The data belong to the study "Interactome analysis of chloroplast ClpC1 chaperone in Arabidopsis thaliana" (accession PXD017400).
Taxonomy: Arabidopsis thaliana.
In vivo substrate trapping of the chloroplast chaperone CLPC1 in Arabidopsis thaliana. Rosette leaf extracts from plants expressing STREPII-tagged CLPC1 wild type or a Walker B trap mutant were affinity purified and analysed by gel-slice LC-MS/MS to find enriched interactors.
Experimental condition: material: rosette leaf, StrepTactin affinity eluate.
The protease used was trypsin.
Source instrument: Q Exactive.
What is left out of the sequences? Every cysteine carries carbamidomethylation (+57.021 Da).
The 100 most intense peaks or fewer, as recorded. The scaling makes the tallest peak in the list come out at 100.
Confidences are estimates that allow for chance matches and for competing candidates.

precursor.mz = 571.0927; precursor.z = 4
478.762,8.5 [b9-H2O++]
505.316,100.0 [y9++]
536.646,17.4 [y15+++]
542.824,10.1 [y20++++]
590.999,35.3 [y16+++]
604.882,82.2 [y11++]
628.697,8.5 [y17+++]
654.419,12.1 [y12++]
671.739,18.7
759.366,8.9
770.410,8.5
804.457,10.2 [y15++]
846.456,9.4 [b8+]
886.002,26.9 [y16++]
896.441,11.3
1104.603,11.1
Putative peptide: LGVKIYGDQVAKPGAIIVRQR
Probability: 90%
Modifications: none; Formula: C103H177N31O27; Calculated mass: 2280.3430 Da; Precursor error: -0.6 ppm; Explained intensity: 85%; Backbone bonds with an ion: 8 of 20; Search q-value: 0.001; Precursor neutral mass: 2280.342 Da; Residues whose order the peaks leave open: G2-K4, G7-D8, A11-K12, P13-R21